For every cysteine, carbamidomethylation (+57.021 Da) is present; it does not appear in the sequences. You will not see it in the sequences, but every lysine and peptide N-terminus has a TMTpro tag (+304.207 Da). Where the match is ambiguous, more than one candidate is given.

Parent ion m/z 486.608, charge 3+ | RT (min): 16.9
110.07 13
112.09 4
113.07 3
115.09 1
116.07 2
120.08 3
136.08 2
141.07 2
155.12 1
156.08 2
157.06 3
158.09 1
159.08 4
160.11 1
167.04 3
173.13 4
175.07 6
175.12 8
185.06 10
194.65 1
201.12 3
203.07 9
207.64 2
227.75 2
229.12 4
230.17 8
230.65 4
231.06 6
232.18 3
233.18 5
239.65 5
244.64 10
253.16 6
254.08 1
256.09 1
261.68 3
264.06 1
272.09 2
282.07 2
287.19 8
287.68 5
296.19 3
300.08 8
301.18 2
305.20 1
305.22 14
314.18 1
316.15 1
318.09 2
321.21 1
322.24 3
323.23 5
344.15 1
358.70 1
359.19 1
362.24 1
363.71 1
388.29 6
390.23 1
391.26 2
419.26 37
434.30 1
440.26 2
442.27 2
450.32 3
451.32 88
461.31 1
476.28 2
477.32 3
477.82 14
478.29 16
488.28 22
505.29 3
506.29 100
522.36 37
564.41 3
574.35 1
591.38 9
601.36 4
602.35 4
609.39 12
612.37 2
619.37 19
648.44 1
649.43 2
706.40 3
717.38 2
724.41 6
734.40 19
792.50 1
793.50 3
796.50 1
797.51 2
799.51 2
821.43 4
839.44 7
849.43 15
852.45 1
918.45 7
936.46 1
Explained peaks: 451.32 = y1; 522.36 = y2; 261.68 = y2²⁺; 609.39 = y3; 305.20 = y3²⁺; 724.41 = y4; 839.44 = y5; 419.26 = b1; 506.29 = b2; 619.37 = b3; 734.40 = b4; 849.43 = b5; 936.46 = b6; 434.30 = y1-NH3; 296.19 = y3-H2O²⁺; 706.40 = y4-H2O; 821.43 = y5-H2O; 488.28 = b2-H2O; 601.36 = b3-H2O; 602.35 = b3-NH3; 717.38 = b4-NH3; 918.45 = b6-H2O; 391.26 = a1; 478.29 = a2; 591.38 = a3; 141.07 = internal-SA-H2O; 159.08 = internal-SA; 173.13 = internal-SL-CO; 175.07 = internal-DS-CO; 185.06 = internal-DS-H2O; 201.12 = internal-SL; 203.07 = internal-DS; 229.12 = internal-LD; 231.06 = internal-DD; 300.08 = internal-DDS-H2O; 316.15 = internal-SLD; 318.09 = internal-DDS; 344.15 = internal-LDD; 305.22 = intact tag
Possible sequences:
1. NSLDDSAK: 99%
Bonds covered: 7 of 7
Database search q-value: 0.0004
Source protein: Signal peptidase complex subunit 2 (SPCS2, Q15005)
Organism: Homo sapiens
Precursor neutral mass: 1456.802 Da
Order not fixed by the main ion series: none

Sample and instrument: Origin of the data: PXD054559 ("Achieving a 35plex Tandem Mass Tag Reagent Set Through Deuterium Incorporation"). The sample derives from Homo sapiens. Recorded for this sample: material: cells. The protease used was trypsin. Fragmentation by HCD.